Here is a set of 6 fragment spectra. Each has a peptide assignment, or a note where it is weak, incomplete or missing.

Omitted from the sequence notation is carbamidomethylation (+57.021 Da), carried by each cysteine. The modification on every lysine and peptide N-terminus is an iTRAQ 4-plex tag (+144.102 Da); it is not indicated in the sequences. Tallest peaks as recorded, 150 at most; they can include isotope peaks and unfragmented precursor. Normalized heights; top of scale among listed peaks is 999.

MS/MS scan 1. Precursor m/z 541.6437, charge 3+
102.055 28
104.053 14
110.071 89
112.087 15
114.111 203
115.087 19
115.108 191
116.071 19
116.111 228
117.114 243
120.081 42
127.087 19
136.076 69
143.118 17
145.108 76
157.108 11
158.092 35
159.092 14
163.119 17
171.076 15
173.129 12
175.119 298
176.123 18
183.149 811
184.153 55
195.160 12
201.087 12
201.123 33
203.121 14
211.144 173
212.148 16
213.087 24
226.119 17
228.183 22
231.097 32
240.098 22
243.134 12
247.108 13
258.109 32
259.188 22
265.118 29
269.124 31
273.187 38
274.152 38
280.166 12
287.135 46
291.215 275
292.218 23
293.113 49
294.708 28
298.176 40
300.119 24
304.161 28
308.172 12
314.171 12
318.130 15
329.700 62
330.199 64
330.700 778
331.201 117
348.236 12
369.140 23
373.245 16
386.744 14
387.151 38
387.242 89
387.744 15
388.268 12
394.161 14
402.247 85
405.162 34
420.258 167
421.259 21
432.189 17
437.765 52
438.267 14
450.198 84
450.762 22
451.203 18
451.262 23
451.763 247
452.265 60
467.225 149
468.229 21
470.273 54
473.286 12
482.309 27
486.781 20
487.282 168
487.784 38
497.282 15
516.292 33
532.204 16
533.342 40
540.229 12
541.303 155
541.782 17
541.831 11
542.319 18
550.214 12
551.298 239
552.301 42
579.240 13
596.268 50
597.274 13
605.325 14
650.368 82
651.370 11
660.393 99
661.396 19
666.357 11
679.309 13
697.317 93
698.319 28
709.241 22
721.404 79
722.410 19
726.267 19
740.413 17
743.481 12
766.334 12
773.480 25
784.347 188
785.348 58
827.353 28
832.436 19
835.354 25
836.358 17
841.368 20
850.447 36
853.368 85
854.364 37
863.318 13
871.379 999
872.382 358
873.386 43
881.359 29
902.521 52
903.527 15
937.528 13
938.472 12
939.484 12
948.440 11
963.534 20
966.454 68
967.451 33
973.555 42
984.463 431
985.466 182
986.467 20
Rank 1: KQDIEAVMEK - confident
Ion assignments: 291.215 is y1 | 420.258 is y2 | 551.298 is y3 | 650.368 is y4 | 721.404 is y5 | 850.447 is y6 | 963.534 is y7 | 273.187 is b2(2+) | 660.393 is b3 | 330.700 is b3(2+) | 773.480 is b4 | 387.242 is b4(2+) | 902.521 is b5 | 451.763 is b5(2+) | 973.555 is b6 | 487.282 is b6(2+) | 402.247 is y2-18 | 832.436 is y6-18 | 314.171 is int. IEA | 102.055 is imm. E | 104.053 is imm. M | 145.108 is tag ion | 114.111 is reporter ion | 115.108 is reporter ion | 116.111 is reporter ion | 117.114 is reporter ion | 292.218 is y1 isotope | 331.201 is b3(2+) isotope | 387.744 is b4(2+) isotope | 421.259 is y2 isotope | 452.265 is b5(2+) isotope | 487.784 is b6(2+) isotope | 552.301 is y3 isotope | 651.370 is y4 isotope | 661.396 is b3 isotope | 722.410 is y5 isotope | 903.527 is b5 isotope

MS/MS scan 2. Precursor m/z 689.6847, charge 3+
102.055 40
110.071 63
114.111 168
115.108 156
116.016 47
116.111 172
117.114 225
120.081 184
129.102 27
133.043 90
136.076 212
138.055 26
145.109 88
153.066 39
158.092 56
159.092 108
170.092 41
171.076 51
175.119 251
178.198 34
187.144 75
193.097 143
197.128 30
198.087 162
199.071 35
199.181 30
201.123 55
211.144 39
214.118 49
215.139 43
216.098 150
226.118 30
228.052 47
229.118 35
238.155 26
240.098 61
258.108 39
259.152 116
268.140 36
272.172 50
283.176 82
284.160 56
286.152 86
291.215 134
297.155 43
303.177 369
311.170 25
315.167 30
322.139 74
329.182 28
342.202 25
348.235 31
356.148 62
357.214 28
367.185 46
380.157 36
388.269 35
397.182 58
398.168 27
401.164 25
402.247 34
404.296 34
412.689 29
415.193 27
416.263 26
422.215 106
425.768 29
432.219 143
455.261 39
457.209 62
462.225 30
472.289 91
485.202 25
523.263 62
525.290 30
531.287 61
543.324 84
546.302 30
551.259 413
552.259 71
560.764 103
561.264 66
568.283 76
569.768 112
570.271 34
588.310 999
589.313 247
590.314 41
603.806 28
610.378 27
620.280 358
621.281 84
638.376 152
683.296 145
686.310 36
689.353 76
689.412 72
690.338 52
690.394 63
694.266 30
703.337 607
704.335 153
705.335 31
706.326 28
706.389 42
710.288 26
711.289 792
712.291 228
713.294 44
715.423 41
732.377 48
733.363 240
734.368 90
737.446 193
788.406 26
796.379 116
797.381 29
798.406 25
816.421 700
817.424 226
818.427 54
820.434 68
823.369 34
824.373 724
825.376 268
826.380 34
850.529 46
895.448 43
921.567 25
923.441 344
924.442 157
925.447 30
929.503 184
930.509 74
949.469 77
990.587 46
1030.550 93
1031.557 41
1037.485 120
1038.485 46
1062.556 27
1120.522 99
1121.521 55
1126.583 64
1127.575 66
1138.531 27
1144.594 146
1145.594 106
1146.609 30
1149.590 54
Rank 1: NYECLVNTLLDGVEQR - probable
Ion assignments: 175.119 is y1 | 303.177 is y2 | 432.219 is y3 | 531.287 is y4 | 588.310 is y5 | 703.337 is y6 | 816.421 is y7 | 929.503 is y8 | 1030.550 is y9 | 1144.594 is y10 | 259.152 is b1 | 422.215 is b2 | 551.259 is b3 | 711.289 is b4 | 824.373 is b5 | 923.441 is b6 | 1037.485 is b7 | 1138.531 is b8 | 158.092 is y1-17 | 286.152 is y2-17 | 415.193 is y3-17 | 686.310 is y6-17 | 798.406 is y7-18 | 1126.583 is y10-18 | 1127.575 is y10-17 | 694.266 is b4-17 | 1120.522 is b8-18 | 523.263 is a3 | 683.296 is a4 | 796.379 is a5 | 895.448 is a6 | 187.144 is int. TL-28 | 197.128 is int. TL-18 | 198.087 is int. NT-18 | 201.123 is int. LD-28 | 214.118 is int. VN | 215.139 is int. TL | 216.098 is int. NT | 229.118 is int. LD | 240.098 is int. EQ-18 | 258.108 is int. EQ | 297.155 is int. VNT-18 | 311.170 is int. NTL-18 | 315.167 is int. VNT | 329.182 is int. NTL | 342.202 is int. LLD | 401.164 is int. DGVE | 102.055 is imm. E | 133.043 is imm. C(cam) | 136.076 is imm. Y | 145.109 is tag ion | 114.111 is reporter ion | 115.108 is reporter ion | 116.111 is reporter ion | 117.114 is reporter ion | 552.259 is b3 isotope | 589.313 is y5 isotope | 590.314 is y5 2nd isotope | 704.335 is y6 isotope | 705.335 is y6 2nd isotope | 712.291 is b4 isotope | 713.294 is b4 2nd isotope | 797.381 is a5 isotope | 817.424 is y7 isotope | 818.427 is y7 2nd isotope | 825.376 is b5 isotope | 826.380 is b5 2nd isotope | 924.442 is b6 isotope | 925.447 is b6 2nd isotope | 930.509 is y8 isotope | 1031.557 is y9 isotope | 1038.485 is b7 isotope | 1121.521 is b8-18 isotope | 1145.594 is y10 isotope

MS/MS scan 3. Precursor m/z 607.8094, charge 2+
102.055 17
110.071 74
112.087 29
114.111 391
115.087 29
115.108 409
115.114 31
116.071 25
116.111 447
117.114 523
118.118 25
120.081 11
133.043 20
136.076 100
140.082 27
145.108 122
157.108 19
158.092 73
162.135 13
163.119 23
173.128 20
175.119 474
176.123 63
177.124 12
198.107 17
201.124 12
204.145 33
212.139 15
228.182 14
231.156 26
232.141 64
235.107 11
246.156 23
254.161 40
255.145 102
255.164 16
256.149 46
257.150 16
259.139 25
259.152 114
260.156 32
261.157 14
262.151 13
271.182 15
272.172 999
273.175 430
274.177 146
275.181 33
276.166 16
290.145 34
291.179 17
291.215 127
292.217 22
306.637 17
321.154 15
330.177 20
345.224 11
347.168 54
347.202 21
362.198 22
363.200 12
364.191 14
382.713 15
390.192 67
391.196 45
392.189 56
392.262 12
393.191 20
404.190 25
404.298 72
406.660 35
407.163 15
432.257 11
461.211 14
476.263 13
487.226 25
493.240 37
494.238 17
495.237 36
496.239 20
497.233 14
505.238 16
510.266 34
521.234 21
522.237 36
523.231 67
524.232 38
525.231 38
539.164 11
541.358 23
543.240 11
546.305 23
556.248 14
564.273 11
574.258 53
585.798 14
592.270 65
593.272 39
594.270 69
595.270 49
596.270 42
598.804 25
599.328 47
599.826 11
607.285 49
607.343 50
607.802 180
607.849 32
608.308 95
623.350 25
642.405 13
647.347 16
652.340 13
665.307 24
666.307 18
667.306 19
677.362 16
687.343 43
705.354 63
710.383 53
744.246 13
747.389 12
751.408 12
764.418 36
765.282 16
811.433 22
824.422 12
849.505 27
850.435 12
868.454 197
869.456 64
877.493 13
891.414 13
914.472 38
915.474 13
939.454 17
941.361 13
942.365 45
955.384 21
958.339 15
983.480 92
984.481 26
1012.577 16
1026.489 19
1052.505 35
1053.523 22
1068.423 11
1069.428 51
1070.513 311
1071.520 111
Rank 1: SDGTSLYATR - confident
Ion assignments: 175.119 is y1 | 276.166 is y2 | 347.202 is y3 | 510.266 is y4 | 623.350 is y5 | 710.383 is y6 | 811.433 is y7 | 868.454 is y8 | 983.480 is y9 | 232.141 is b1 | 347.168 is b2 | 404.190 is b3 | 505.238 is b4 | 592.270 is b5 | 705.354 is b6 | 939.454 is b8 | 157.108 is y1-18 | 158.092 is y1-17 | 259.139 is y2-17 | 330.177 is y3-17 | 493.240 is y4-17 | 850.435 is y8-18 | 487.226 is b4-18 | 574.258 is b5-18 | 687.343 is b6-18 | 204.145 is a1 | 564.273 is a5 | 677.362 is a6 | 598.804 is parent-18(2+) | 112.087 is imm. R-17 | 136.076 is imm. Y | 145.108 is tag ion | 114.111 is reporter ion | 115.108 is reporter ion | 115.114 is reporter ion | 116.111 is reporter ion | 117.114 is reporter ion | 118.118 is reporter ion isotope | 176.123 is y1 isotope | 177.124 is y1 2nd isotope | 593.272 is b5 isotope | 869.456 is y8 isotope | 984.481 is y9 isotope

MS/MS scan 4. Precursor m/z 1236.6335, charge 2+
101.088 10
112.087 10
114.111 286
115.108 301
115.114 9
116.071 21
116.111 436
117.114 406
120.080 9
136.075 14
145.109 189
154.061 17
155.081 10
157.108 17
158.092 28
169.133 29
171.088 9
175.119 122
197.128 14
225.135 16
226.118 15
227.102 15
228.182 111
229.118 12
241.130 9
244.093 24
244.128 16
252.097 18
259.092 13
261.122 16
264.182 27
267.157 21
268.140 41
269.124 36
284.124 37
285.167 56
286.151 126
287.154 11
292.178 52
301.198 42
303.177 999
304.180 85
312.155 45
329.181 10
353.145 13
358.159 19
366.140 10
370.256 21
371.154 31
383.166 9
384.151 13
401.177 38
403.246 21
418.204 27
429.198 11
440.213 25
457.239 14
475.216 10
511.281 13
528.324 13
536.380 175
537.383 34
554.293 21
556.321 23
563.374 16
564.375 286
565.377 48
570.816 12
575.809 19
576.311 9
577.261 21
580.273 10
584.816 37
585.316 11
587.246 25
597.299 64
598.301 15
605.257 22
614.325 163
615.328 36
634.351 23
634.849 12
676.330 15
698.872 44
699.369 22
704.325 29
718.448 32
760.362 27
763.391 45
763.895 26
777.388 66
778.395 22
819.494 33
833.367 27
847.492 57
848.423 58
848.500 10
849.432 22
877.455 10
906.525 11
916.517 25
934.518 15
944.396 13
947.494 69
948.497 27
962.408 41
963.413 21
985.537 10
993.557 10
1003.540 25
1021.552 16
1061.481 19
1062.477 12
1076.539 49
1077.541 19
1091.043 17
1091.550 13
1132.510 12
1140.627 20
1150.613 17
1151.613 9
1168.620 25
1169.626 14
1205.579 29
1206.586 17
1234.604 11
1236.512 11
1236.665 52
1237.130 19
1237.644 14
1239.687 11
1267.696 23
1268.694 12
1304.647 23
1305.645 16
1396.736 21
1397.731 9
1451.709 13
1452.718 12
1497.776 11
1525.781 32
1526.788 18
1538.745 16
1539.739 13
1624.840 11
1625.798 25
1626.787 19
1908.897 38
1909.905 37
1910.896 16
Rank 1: FKPGESSFVEEVAYPVDQR - confident
Ion assignments: 175.119 is y1 | 303.177 is y2 | 418.204 is y3 | 614.325 is y5 | 777.388 is y6 | 848.423 is y7 | 947.494 is y8 | 1076.539 is y9 | 1205.579 is y10 | 1304.647 is y11 | 1451.709 is y12 | 1538.745 is y13 | 1908.897 is y17 | 1091.043 is y18(2+) | 292.178 is b1 | 564.375 is b2 | 718.448 is b4 | 847.492 is b5 | 934.518 is b6 | 1021.552 is b7 | 1168.620 is b8 | 1267.696 is b9 | 634.351 is b9(2+) | 1396.736 is b10 | 698.872 is b10(2+) | 1525.781 is b11 | 763.391 is b11(2+) | 1624.840 is b12 | 157.108 is y1-18 | 158.092 is y1-17 | 285.167 is y2-18 | 286.151 is y2-17 | 401.177 is y3-17 | 597.299 is y5-17 | 760.362 is y6-17 | 916.517 is b6-18 | 1003.540 is b7-18 | 1150.613 is b8-18 | 264.182 is a1 | 536.380 is a2 | 819.494 is a5 | 906.525 is a6 | 993.557 is a7 | 1140.627 is a8 | 1497.776 is a11 | 155.081 is int. PG | 169.133 is int. PV-28 | 197.128 is int. PV | 229.118 is int. VE | 244.093 is int. DQ | 259.092 is int. EE | 261.122 is int. YP | 284.124 is int. PGE | 312.155 is int. PVD | 358.159 is int. VEE | 370.256 is int. KP | 371.154 is int. PGES | 429.198 is int. EEVA | 440.213 is int. PVDQ | 475.216 is int. YPVD | 556.321 is int. KPGE | 605.257 is int. PGESSF | 112.087 is imm. R-17 | 120.080 is imm. F | 136.075 is imm. Y | 145.109 is tag ion | 114.111 is reporter ion | 115.108 is reporter ion | 115.114 is reporter ion | 116.111 is reporter ion | 117.114 is reporter ion | 287.154 is y2-17 isotope | 304.180 is y2 isotope | 537.383 is a2 isotope | 565.377 is b2 isotope | 598.301 is y5-17 isotope | 615.328 is y5 isotope | 634.849 is b9(2+) isotope | 699.369 is b10(2+) isotope | 763.895 is b11(2+) isotope | 778.395 is y6 isotope | 848.500 is b5 isotope | 849.432 is y7 isotope | 948.497 is y8 isotope | 1077.541 is y9 isotope | 1091.550 is y18(2+) isotope | 1151.613 is b8-18 isotope | 1169.626 is b8 isotope | 1206.586 is y10 isotope | 1268.694 is b9 isotope | 1305.645 is y11 isotope | 1397.731 is b10 isotope | 1452.718 is y12 isotope | 1526.788 is b11 isotope | 1539.739 is y13 isotope | 1909.905 is y17 isotope | 1910.896 is y17 2nd isotope

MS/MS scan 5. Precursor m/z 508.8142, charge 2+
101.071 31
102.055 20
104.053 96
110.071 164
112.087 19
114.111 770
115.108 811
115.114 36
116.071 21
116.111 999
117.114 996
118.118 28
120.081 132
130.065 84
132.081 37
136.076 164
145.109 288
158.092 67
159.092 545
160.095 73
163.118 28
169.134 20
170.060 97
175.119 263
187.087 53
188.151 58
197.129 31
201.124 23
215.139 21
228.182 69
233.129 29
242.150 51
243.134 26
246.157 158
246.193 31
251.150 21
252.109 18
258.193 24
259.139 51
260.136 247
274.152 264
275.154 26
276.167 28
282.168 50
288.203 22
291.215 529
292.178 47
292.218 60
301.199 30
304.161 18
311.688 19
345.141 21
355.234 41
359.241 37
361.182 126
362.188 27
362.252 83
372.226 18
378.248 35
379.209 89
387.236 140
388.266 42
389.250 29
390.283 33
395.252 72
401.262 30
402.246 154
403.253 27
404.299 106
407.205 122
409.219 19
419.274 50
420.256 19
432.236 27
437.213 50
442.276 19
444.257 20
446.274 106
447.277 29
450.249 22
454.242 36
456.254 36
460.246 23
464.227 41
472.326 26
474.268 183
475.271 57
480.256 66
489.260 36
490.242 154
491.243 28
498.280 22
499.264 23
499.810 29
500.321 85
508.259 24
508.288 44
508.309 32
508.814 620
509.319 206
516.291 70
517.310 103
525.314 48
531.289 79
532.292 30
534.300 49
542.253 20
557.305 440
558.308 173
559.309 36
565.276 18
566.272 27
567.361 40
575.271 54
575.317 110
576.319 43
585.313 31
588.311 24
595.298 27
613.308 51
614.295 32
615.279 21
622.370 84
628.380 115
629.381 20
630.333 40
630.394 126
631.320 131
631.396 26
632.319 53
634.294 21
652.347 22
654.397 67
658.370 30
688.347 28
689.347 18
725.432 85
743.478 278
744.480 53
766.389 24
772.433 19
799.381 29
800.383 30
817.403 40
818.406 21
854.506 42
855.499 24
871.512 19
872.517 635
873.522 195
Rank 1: EILQITR - possible; EILQLTR - possible; ELIQLTR - unlikely
Ion assignments for the leading candidate: 175.119 is y1 | 276.167 is y2 | 389.250 is y3 | 517.310 is y4 | 630.394 is y5 | 743.478 is y6 | 274.152 is b1 | 387.236 is b2 | 500.321 is b3 | 628.380 is b4 | 158.092 is y1-17 | 259.139 is y2-17 | 372.226 is y3-17 | 246.157 is a1 | 359.241 is a2 | 472.326 is a3 | 499.810 is parent-18(2+) | 508.814 is parent(2+) | 101.071 is imm. Q | 102.055 is imm. E | 112.087 is imm. R-17 | 145.109 is tag ion | 114.111 is reporter ion | 115.108 is reporter ion | 115.114 is reporter ion | 116.111 is reporter ion | 117.114 is reporter ion | 118.118 is reporter ion isotope | 275.154 is b1 isotope | 509.319 is parent(2+) isotope | 629.381 is b4 isotope | 631.396 is y5 isotope | 744.480 is y6 isotope

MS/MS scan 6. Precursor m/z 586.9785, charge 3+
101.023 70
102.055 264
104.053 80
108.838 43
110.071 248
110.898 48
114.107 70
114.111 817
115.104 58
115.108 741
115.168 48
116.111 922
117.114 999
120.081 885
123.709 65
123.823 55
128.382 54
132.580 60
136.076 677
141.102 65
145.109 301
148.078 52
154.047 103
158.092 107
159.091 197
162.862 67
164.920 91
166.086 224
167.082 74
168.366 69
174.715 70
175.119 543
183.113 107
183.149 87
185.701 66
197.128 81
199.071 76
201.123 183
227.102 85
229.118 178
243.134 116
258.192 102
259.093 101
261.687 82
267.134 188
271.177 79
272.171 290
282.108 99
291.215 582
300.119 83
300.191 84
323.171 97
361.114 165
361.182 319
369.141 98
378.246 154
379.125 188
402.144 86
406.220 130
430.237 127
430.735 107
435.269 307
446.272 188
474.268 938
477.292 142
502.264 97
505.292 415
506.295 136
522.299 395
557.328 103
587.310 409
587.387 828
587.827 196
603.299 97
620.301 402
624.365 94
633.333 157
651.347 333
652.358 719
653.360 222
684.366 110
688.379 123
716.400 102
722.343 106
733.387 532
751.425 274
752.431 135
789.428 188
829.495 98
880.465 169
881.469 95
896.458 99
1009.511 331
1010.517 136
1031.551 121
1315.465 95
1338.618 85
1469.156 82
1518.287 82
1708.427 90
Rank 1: GFGVFVEEVESGSK - confident
Ion assignments: 291.215 is y1 | 378.246 is y2 | 435.269 is y3 | 522.299 is y4 | 651.347 is y5 | 406.220 is b3 | 505.292 is b4 | 652.358 is b5 | 751.425 is b6 | 880.465 is b7 | 1009.511 is b8 | 633.333 is y5-18 | 733.387 is y6-17 | 477.292 is a4 | 624.365 is a5 | 102.055 is imm. E | 120.081 is imm. F | 145.109 is tag ion | 114.107 is reporter ion | 114.111 is reporter ion | 115.104 is reporter ion | 115.108 is reporter ion | 116.111 is reporter ion | 117.114 is reporter ion | 506.295 is b4 isotope | 653.360 is b5 isotope | 752.431 is b6 isotope | 881.469 is b7 isotope | 1010.517 is b8 isotope

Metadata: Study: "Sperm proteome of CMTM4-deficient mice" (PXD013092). Sampled organism(s): Mus musculus. Conditions of this sample: material: sperm; itraq mix: Cmtm4 knockout and wild type. The digest was prepared with trypsin. Instrument | Q Exactive.